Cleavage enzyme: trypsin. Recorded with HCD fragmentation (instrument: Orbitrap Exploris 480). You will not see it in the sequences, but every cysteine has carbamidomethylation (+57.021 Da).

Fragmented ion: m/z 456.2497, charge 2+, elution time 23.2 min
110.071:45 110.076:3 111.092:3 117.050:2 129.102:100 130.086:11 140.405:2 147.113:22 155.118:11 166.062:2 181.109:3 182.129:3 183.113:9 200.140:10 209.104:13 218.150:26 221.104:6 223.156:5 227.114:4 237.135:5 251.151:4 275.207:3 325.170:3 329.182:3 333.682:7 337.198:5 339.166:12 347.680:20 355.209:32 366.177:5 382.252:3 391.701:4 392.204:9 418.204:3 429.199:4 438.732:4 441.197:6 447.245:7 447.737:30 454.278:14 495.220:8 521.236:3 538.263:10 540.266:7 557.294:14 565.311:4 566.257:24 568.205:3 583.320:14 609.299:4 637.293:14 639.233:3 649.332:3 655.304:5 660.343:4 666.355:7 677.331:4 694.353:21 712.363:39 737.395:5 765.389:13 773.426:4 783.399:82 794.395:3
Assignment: KAEEVHAK
Estimated confidence: 0.99
Modified residues: none; Formula: C39H66N12O13; Calculated mass: 910.4872 Da; Mass error: -2.6 ppm; Measured neutral mass: 910.485 Da; Peptide ends: one end was not made by the enzyme
Fragment ions: y1+ = 147.113, y2+ = 218.150, y3+ = 355.209, y4+ = 454.278, y5+ = 583.320, y6+ = 712.363, y7+ = 783.399, y7++ = 392.204, b2+ = 200.140, b3+ = 329.182, b5+ = 557.294, b6+ = 694.353, b6++ = 347.680, b7+ = 765.389, y1-H2O+ = 129.102, y1-NH3+ = 130.086, y3-H2O+ = 337.198, y5-H2O+ = 565.311, b2-H2O+ = 182.129, b2-NH3+ = 183.113, b4-NH3+ = 441.197, b4-NH3++ = 221.104, b5-NH3+ = 540.266, b6-NH3+ = 677.331, b6-NH3++ = 339.166, a6+ = 666.355, a7+ = 737.395, precursor-H2O++ = 447.245, precursor-NH3++ = 447.737, internal HA-CO = 181.109, internal HA = 209.104, internal VH = 237.135, internal EVH = 366.177, internal AEEV = 429.199, internal EEVH = 495.220, immonium H = 110.071